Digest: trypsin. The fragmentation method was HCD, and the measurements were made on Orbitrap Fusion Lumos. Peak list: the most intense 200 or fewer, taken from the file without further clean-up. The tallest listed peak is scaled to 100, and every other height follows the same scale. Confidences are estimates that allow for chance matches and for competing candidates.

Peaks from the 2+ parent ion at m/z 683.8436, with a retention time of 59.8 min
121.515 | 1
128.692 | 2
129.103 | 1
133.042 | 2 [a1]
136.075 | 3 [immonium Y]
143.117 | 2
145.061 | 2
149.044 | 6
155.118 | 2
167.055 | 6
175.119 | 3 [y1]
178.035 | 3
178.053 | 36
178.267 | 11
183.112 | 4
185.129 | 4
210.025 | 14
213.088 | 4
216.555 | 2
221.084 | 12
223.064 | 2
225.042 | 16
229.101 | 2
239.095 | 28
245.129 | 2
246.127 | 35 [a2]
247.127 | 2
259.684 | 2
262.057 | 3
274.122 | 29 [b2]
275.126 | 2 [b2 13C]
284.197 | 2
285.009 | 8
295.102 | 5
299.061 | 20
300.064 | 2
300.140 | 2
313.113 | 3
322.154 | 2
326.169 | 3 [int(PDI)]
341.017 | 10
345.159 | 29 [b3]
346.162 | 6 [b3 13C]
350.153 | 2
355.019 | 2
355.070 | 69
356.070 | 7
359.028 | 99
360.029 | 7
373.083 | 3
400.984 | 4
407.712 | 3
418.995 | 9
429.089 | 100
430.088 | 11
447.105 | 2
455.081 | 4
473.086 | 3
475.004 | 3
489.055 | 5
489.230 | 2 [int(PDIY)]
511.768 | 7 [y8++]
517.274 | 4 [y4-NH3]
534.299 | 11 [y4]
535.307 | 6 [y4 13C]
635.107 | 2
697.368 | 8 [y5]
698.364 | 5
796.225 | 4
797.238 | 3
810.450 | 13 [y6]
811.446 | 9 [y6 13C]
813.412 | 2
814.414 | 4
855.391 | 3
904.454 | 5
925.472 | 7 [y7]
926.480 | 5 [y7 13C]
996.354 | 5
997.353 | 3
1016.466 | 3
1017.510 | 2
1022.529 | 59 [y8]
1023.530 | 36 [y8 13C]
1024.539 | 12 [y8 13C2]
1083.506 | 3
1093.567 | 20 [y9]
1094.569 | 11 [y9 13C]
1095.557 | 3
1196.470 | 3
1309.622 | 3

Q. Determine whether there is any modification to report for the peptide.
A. Yes, as follows: carbamidomethylation on C1.

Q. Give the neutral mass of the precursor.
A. 1365.673 Da, from (m/z − 1.00728) × 2.

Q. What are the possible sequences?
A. C[Carbamidomethyl]LAPDIYPVYR
Certainty: confident
Other candidates: none found

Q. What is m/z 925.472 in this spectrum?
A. At m/z 925.472 the ion is y7, which denotes the last 7 residues (DIYPVYR), charge 1+.

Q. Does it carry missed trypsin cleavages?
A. It has none.

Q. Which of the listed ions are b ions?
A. b2 and b3.